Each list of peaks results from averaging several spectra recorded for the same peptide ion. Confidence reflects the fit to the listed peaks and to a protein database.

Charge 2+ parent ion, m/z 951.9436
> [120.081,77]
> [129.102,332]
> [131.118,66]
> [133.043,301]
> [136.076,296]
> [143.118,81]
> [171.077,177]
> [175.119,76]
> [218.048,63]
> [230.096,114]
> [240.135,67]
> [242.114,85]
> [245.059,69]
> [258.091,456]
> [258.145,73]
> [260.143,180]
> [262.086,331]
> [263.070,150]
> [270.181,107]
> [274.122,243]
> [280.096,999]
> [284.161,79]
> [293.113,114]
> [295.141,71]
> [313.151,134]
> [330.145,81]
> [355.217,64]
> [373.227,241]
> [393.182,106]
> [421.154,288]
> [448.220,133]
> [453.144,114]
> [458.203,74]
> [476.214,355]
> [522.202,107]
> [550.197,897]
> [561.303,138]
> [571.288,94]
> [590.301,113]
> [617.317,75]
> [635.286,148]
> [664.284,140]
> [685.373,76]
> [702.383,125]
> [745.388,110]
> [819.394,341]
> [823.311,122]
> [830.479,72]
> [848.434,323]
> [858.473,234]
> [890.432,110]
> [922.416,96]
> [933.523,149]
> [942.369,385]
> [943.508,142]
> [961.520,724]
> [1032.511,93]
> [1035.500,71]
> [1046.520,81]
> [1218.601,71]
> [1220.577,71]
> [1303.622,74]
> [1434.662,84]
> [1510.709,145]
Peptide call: MKLPGSAYIPC(cam)YEIC(cam)T
Confidence: 99%
Share of listed intensity explained: 56% | Organism: Escherichia coli | Residues the ladder does not order: M1-K2, P4-A7, P10-C11, Y12-E13, C15-T16
Annotated peaks:
133.043,C(cam) immonium
136.076,Y immonium
242.114,internal-PGS
260.143,b2
262.086,y2-H2O
280.096,y2
313.151,internal-PGSA
355.217,b3-H2O
373.227,b3
393.182,y3
421.154,internal-PC(cam)Y
453.144,internal-C(cam)YE
476.214,internal-PGSAY
550.197,internal-PC(cam)YE
685.373,b7
823.311,internal-PC(cam)YEIC(cam)
848.434,b8
933.523,a9
942.369,y7
943.508,b9-H2O
961.520,b9
1218.601,b11
1510.709,b13

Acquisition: Biological source: Escherichia coli. Fragmentation: HCD.